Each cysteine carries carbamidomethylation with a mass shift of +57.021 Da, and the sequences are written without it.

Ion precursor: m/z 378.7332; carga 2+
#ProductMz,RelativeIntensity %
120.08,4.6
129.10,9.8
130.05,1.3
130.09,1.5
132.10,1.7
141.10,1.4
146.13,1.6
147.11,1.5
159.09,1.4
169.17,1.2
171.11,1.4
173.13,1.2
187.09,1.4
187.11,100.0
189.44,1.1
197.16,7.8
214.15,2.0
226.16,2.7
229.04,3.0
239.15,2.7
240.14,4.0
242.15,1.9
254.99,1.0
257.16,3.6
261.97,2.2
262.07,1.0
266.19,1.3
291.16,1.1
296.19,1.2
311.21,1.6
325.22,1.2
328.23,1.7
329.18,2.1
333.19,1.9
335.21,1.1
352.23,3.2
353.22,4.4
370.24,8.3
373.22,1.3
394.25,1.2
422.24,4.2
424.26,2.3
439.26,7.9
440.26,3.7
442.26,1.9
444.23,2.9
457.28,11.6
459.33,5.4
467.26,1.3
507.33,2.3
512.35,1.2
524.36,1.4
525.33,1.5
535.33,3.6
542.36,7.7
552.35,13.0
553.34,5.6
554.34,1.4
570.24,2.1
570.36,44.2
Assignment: KQISLPA (prob. 0.95)
PTMs: none | Formula: C34H61N9O10 | Mass error: -3.0 ppm | Share of listed intensity explained: 68% | Backbone bonds with an ion: 4 of 6 | Taxon: Homo sapiens | Neutral mass: 755.452 Da | Order not shown by the fragments: K1-Q2, P6-A7
Peak identities: 187.11: y(2), 214.15: internal QI-CO, 239.15: b(2)-H2O, 240.14: b(2)-NH3, 242.15: internal QI, 257.16: b(2), 329.18: internal QIS, 352.23: b(3)-H2O, 353.22: b(3)-NH3, 370.24: b(3), 439.26: b(4)-H2O, 442.26: internal QISL, 457.28: b(4), 542.36: a(5), 552.35: b(5)-H2O, 570.36: b(5)

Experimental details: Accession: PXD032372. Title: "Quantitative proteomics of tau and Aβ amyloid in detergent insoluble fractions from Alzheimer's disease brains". Sample: Homo sapiens. Experimental condition: material: frontal cortex; clinical group: Alzheimer's disease. Proteolysis: Lys-N. Mass spectrometer: Orbitrap Eclipse. Fragmentation method: HCD.